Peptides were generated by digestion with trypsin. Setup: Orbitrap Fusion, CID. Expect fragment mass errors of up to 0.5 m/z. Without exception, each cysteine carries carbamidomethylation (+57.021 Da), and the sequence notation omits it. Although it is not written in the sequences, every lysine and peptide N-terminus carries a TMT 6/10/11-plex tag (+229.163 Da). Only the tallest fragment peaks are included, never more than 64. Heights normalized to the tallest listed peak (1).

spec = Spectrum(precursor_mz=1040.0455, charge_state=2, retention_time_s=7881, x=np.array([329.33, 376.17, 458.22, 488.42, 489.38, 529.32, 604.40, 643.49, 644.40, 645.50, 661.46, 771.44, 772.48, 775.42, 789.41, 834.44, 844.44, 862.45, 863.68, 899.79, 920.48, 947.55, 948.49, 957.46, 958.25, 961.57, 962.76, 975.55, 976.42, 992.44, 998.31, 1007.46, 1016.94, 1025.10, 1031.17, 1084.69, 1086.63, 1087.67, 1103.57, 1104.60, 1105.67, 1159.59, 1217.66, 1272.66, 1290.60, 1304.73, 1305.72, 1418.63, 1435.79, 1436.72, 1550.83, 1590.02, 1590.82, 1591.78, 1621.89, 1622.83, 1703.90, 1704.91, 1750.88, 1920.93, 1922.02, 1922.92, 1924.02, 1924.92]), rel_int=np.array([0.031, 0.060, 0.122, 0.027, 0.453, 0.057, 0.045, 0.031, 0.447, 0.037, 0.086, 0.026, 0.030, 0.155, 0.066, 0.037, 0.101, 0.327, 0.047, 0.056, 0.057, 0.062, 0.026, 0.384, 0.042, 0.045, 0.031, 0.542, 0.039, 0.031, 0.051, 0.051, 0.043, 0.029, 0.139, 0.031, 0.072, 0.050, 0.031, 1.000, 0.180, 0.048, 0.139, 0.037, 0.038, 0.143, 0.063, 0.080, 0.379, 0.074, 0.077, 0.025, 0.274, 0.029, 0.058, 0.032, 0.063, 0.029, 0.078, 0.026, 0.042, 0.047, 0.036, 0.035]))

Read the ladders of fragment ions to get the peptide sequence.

Precursor m/z = 1040.0455, charge = 2+, neutral mass = 2078.076 Da.

The y series goes from the C-terminus, and its starting value is water plus a proton (19.018):
y1 376.17: +357.15 = K(+229.16)
y2 489.38: +113.21 = L/I
y3 604.40: +115.02 = D
y4 661.46: +57.06 = G
y5 789.41: +127.95 = Q
y6 920.48: +131.07 = M
y7 1007.46: +86.98 = S
y8 1104.60: +97.14 = P
y9 1217.66: +113.06 = L/I
y10 1304.73: +87.07 = S
y11 1435.79: +131.06 = M
y12 1550.83: +115.04 = D
y13 1621.89: +71.06 = A
y14 1750.88: +128.99 = E
From the last y ion to the whole peptide (MH+): 328.20 = V with the terminal +229.16

b series read N-terminus first; origin at a proton (1.007):
b1 329.33: +328.32 = V with the terminal +229.16
b2 458.22: +128.89 = E
b3 529.32: +71.10 = A
b4 644.40: +115.08 = D
b5 775.42: +131.02 = M
b6 862.45: +87.03 = S
b7 975.55: +113.10 = L/I
b9 1159.59: +184.04 = a gap that may be A + L/I, or P + S (this step gives no order)
b10 1290.60: +131.01 = M
b11 1418.63: +128.03 = Q
b13 1590.82: +172.19 = a gap that may be A + T, or D + G (this step gives no order)
b14 1703.90: +113.08 = L/I
Taking water and the last b ion from MH+ leaves 357.17 = K(+229.16)

With a calculated mass of 2078.079 Da, VEADMSLPSMQGDLK is the matched peptide. The masses do not tell L from I, so that choice is not read from the ladders.

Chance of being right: 99%
Interpreted peaks:
1104.60 → y_8
975.55 → b_7
489.38 → y_2
644.40 → b_4
957.46 → b_7-H2O
1435.79 → y_11
862.45 → b_6
1590.82 → b_13
1105.67 → y_8+i
775.42 → b_5
1304.73 → y_10
1031.17 → parent-H2O^2
1217.66 → y_9
458.22 → b_2
844.44 → b_6-H2O
661.46 → y_4
1418.63 → b_11
1750.88 → y_14
1550.83 → y_12
1436.72 → y_11+i
1086.63 → y_8-H2O
789.41 → y_5
1703.90 → b_14
1305.72 → y_10+i
947.55 → a_7
376.17 → y_1
1621.89 → y_13
920.48 → y_6
529.32 → b_3
1007.46 → y_7
1159.59 → b_9
604.40 → y_3
976.42 → b_7+i
1290.60 → b_10
645.50 → b_4+i
834.44 → a_6
1272.66 → b_10-H2O
1622.83 → y_13+i
329.33 → b_1
643.49 → y_4-H2O
772.48 → y_5-NH3
1591.78 → b_13+i
1704.91 → b_14+i
771.44 → y_5-H2O